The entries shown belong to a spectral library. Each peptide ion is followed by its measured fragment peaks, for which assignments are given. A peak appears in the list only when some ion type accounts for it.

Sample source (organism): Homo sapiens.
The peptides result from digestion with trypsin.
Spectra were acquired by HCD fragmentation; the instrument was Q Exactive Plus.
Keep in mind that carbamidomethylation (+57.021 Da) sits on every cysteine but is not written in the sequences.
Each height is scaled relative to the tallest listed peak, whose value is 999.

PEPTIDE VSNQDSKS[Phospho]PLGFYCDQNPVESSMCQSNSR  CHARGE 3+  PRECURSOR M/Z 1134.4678
1495.618, 103 "y13+"
1381.583, 999 "y12+"
1364.559, 96 "y12-NH3+"
1284.539, 154 "y11+"
1242.608, 123 "b12-H3PO4+"
1185.465, 888 "y10+"
1167.458, 93 "y10-H2O+"
1136.499, 130 "b10+"
1056.418, 964 "y9+"
969.388, 545 "y8+"
882.356, 418 "y7+"
828.389, 181 "b8-H3PO4+"
759.364, 168 "b7+"
751.315, 600 "y6+"
691.295, 383 "y12++"
591.284, 265 "y5+"
567.187, 90 "int(YCDQ)"
544.239, 139 "b5+"
518.168, 158 "int(CDQN)"
463.227, 411 "y4+"
445.167, 83 "int(SNQD)"
439.129, 128 "int(YCD)"
404.124, 138 "int(CDQ)"
376.192, 165 "y3+"
358.135, 160 "int(NQD)"
326.172, 217 "int(PVE)"
324.101, 110 "int(YC)"
276.065, 91 "int(CD)"
262.151, 172 "y2+"
244.092, 150 "int(QD)"
243.109, 181 "int(NQ)"
197.128, 250 "int(PV)"
175.119, 219 "y1+"
169.133, 422 "int(PV-CO)"
136.076, 282 "Imm-Y"
133.043, 89 "Imm-C(cam)"
120.081, 94 "Imm-F"
Probability correct: 90%
Other candidates: VSNQDS[Phospho]KSPLGFYCDQNPVESSMCQSNSR, probability 5%

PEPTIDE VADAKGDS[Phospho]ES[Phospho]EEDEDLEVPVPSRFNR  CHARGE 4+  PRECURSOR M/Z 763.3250
955.505, 127 "y8-NH3+"
901.440, 235 "y15++"
892.432, 142 "y15-H2O++"
836.917, 591 "y14++"
779.406, 383 "y13++"
770.897, 214 "y13-NH3++"
770.394, 114 "y13-H2O++"
714.879, 993 "y12++"
657.373, 776 "y11++"
600.828, 821 "y10++"
536.307, 858 "y9++"
486.772, 999 "y8++"
457.229, 156 "int(DLEV)"
388.711, 192 "y6++"
286.140, 185 "b3+"
245.078, 142 "int(ED)"
217.081, 155 "int(ED-CO)"
197.129, 181 "int(VP)"
175.119, 372 "y1+"
171.113, 572 "b2+"
169.133, 315 "int(VP-CO)"
143.118, 655 "a2+"
120.081, 113 "Imm-F"
102.055, 385 "Imm-E"
Probability correct: 99%

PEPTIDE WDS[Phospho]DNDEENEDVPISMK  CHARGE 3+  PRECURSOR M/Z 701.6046
918.456, 94 "y8+"
844.267, 80 "b7-H3PO4+"
813.211, 86 "b6+"
789.421, 232 "y7+"
715.223, 84 "b6-H3PO4+"
674.385, 176 "y6+"
600.205, 75 "b5-H3PO4+"
575.322, 999 "y5+"
365.185, 395 "y3+"
359.117, 43 "int(NDE)"
298.176, 182 "int(PIS)"
288.164, 221 "y5++"
280.165, 95 "int(PIS-H2O)"
278.152, 99 "y2+"
159.092, 176 "Imm-W"
147.113, 364 "y1+"
130.086, 190 "y1-NH3+"
129.102, 316 "y1-H2O+"
102.055, 601 "Imm-E"
Probability correct: 99%

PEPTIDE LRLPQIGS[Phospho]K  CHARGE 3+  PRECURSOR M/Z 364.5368
608.387, 260 "b5+"
580.392, 117 "a5+"
495.304, 29 "int(RLPQ)"
440.773, 42 "y8-H3PO4++"
386.240, 404 "y4-H3PO4+"
383.276, 999 "b3+"
355.281, 236 "a3+"
306.177, 26 "y6-H3PO4++"
304.698, 38 "b5++"
273.156, 796 "y3-H3PO4+"
270.192, 702 "b2+"
253.166, 473 "b2-NH3+"
240.668, 80 "b4++"
226.118, 124 "int(PQ)"
216.134, 256 "y2-H3PO4+"
211.144, 72 "int(LP)"
198.124, 89 "int(PQ-CO)"
192.142, 33 "b3++"
171.112, 22 "int(IG)"
147.112, 27 "y1+"
129.102, 313 "y1-H2O+"
101.071, 18 "Imm-Q"
Probability correct: 99%